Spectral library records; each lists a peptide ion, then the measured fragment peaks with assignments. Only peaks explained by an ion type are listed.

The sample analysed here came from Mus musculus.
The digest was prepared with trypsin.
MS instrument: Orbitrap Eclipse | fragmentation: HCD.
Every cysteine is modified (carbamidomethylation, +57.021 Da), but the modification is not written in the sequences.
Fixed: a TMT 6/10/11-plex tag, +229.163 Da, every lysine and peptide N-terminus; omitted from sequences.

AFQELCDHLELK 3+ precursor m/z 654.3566
110.071	97	immonium H
120.081	51	immonium F
225.098	11	internal-DH-28
230.170	100	whole tag
251.150	10	internal-HL
253.093	10	internal-DH
273.212	10	a1
301.207	18	b1
376.276	69	y1
448.275	17	b2
489.359	37	y2
576.334	21	b3
615.792	9	b8^2
616.294	10	b8^2 isotope
618.402	46	y3
677.382	11	a4
705.376	45	b4
731.486	33	y4
818.460	17	b5
1093.517	40	b7
Reliability: very strong

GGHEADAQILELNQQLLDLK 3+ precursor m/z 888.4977
110.071	7	immonium H
230.170	75	whole tag
305.661	15	b4^2
341.180	13	b5^2
376.276	72	y1
398.693	67	b6^2
434.212	43	b7^2
453.277	7	a3
481.272	16	b3
489.360	51	y2
498.241	100	b8^2
554.783	26	b9^2
604.387	30	y3
610.315	16	b4
681.352	9	b5
717.471	27	y4
796.379	34	b6
830.556	18	y5
867.417	24	b7
967.480	8	a8
995.475	38	b8
1108.559	14	b9
Reliability: very strong

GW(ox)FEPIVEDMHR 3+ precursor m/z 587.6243
110.071	34	immonium H
120.081	43	immonium F
158.092	6	y1-17
175.119	45	y1
183.149	35	internal-PI-28
211.144	14	internal-PI
230.170	54	whole tag
269.107	8	internal-MH
287.191	28	b1
295.151	13	y2-17
312.178	9	y2
426.191	7	y3-17
443.218	51	y3
461.271	18	a2
489.265	84	b2
558.245	22	y4
608.339	41	a3
636.334	55	b3
687.287	34	y5
737.381	30	a4
747.366	9	b4-18
765.376	100	b4
786.355	65	y6
862.429	9	b5
899.439	21	y7
996.491	26	y8
Reliability: strong

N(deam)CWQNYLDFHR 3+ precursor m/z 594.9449
110.071	19	immonium H
136.076	31	immonium Y
158.092	4	y1-17
159.092	66	immonium W
175.119	31	y1
230.170	16	whole tag
285.135	9	internal-FH
295.151	11	y2-17
312.178	10	y2
345.197	58	b1
442.220	6	y3-17
459.246	46	y3
477.233	12	a2
505.228	100	b2
557.247	5	y4-17
574.273	30	y4
663.312	22	a3
687.357	24	y5
691.307	21	b3
791.370	6	a4
819.365	14	b4
850.420	12	y6
933.408	15	b5
947.437	7	y7-17
964.463	14	y7
Reliability: very strong

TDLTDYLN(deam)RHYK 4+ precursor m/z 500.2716
110.071	60	immonium H
136.076	53	immonium Y
230.170	93	whole tag
331.218	10	b1
376.275	33	y1
416.753	25	y4^2
446.244	100	b2
465.755	9	y5-17^2
474.266	35	y5^2
530.808	22	y6^2
539.338	13	y2
559.328	25	b3
612.340	13	y7^2
669.853	8	y8^2
670.354	9	y8^2 isotope
676.397	12	y3
775.402	24	b5
Reliability: very strong

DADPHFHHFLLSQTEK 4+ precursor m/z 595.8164
110.071	33	immonium H
120.081	17	immonium F
230.170	44	whole tag
235.119	12	internal-PH
257.140	7	internal-HF-28
285.134	9	internal-HF
345.197	11	b1
376.276	52	y1
383.190	7	b5^2
416.234	7	b2
422.193	5	internal-HFH
487.307	5	y2-18
505.318	21	y2
519.246	6	internal-PHFH
525.253	7	b7^2
531.261	100	b3
593.783	10	b8^2
606.365	26	y3
628.311	9	b4
656.305	7	internal-PHFHH
717.397	8	y4-17
765.371	7	b5
821.455	6	y5
912.440	8	b6
Reliability: very strong